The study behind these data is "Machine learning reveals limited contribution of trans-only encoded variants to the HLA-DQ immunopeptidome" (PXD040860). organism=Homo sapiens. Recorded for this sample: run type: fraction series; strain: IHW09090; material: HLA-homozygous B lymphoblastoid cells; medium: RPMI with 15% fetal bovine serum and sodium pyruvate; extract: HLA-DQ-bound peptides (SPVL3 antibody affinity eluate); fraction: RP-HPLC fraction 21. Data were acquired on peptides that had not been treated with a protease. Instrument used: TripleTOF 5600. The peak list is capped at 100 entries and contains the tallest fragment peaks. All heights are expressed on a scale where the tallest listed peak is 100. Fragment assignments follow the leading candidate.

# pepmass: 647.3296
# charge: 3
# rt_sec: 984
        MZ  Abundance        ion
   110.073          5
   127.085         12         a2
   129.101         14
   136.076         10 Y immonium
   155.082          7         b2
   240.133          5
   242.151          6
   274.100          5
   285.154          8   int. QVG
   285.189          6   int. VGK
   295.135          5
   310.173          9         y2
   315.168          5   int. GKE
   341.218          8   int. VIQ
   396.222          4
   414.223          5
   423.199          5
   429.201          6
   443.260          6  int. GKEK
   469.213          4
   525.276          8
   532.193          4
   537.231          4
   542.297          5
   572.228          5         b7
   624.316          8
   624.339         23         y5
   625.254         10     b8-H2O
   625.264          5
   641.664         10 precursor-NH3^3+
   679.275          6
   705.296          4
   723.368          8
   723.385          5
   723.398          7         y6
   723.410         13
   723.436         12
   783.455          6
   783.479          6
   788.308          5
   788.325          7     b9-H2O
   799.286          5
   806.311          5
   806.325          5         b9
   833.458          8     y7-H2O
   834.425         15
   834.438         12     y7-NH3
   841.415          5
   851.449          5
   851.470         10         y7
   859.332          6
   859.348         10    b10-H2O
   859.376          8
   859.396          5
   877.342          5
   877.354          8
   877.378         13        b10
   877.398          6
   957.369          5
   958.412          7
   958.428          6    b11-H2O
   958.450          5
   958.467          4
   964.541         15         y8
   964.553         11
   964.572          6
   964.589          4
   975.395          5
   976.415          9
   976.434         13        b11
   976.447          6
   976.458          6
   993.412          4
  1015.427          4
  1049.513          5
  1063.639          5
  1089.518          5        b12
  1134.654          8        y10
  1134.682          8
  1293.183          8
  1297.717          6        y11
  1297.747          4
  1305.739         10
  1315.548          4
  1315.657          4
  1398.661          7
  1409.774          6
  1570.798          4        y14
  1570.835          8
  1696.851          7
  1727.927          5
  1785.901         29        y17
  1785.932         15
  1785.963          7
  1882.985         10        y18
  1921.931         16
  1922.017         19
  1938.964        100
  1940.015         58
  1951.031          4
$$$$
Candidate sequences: {"GPGGTSDAYAVIQVGKEKY": 0.99}
Mass error: -0.9 ppm | Explained intensity: 32% | Taxon: Homo sapiens | Precursor neutral mass: 1938.967 Da | Residues the ladder does not order: G3-T5, S6-D7, G15-E17, K18-Y19